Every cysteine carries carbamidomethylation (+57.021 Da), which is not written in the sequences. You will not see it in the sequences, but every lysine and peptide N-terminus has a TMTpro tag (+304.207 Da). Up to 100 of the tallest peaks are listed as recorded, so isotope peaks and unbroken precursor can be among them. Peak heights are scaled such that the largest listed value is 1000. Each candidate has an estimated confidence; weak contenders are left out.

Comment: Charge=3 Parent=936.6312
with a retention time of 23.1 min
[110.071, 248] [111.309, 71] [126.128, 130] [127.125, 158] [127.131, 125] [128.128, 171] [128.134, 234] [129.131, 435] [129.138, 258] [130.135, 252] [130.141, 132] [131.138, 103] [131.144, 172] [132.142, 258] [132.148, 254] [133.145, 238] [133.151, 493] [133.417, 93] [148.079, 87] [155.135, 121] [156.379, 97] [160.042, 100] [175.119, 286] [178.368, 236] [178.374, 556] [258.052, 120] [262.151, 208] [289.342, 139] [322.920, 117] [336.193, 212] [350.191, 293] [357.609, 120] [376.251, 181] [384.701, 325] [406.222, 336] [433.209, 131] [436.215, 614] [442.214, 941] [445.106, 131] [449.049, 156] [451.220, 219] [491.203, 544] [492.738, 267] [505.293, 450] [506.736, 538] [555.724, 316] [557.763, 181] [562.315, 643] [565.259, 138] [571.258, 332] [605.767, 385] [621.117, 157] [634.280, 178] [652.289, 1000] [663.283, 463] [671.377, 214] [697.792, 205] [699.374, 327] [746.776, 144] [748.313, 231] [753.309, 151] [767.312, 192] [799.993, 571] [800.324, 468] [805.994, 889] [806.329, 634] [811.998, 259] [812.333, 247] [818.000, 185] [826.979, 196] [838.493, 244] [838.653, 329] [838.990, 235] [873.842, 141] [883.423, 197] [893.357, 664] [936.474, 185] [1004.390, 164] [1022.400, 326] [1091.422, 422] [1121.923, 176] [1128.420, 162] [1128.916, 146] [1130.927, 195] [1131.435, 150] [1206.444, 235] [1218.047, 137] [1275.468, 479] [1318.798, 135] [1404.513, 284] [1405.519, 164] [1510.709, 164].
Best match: AEGHS[Phospho]DEES[Phospho]DS[Phospho]EGS[Phospho]DSESSSR
Certainty: 98%
PTMs: phosphorylation on S5, phosphorylation on S9, phosphorylation on S11 and phosphorylation on S14
Formula: C88[13C]7H151N27[15N]2O61P4
Theoretical neutral mass: 2806.8731 Da
Precursor mass error: -0.5 ppm
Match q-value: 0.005
Protein match: Serine/threonine-protein kinase 26 (Stk26, Q99JT2)
Taxon: Mus musculus
Observed mass: 2806.872 Da
Residues the ladder does not order: S5-D6, E8-S14
Assigned peaks: 175.119 -> y1 +R, 262.151 -> y2 +S, 436.215 -> y4 +SS, 565.259 -> y5 +E, 652.289 -> y6 +S, 767.312 -> y7 +D, 376.251 -> b1 +A, 505.293 -> b2 +E, 562.315 -> b3 +G, 699.374 -> b4 +H, 350.191 -> b4^2, 491.203 -> b6^2 +S[Phospho]D, 555.724 -> b7^2 +E, 634.280 -> y6-H2O, 893.357 -> y9-H3PO4, 1022.400 -> y10-H3PO4, 384.701 -> b5-H3PO4^2, 883.423 -> b6-H3PO4, 442.214 -> b6-H3PO4^2, 506.736 -> b7-H3PO4^2, 571.258 -> b8-H3PO4^2, 671.377 -> a4, 110.071 -> imm(H), 126.128 -> reporter, 127.125 -> reporter, 127.131 -> reporter, 128.128 -> reporter, 128.134 -> reporter, 129.131 -> reporter, 129.138 -> reporter, 130.135 -> reporter, 130.141 -> reporter, 131.138 -> reporter, 131.144 -> reporter, 132.142 -> reporter, 132.148 -> reporter, 133.145 -> reporter, 133.151 -> reporter

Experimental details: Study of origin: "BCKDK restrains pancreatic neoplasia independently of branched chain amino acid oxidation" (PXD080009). This one is from Mus musculus. Sample details: material: pancreas tissue; extract: phosphopeptide enrichment (Fe-NTA). Digest: trypsin. Instrument: Orbitrap Fusion Lumos; fragmentation: HCD.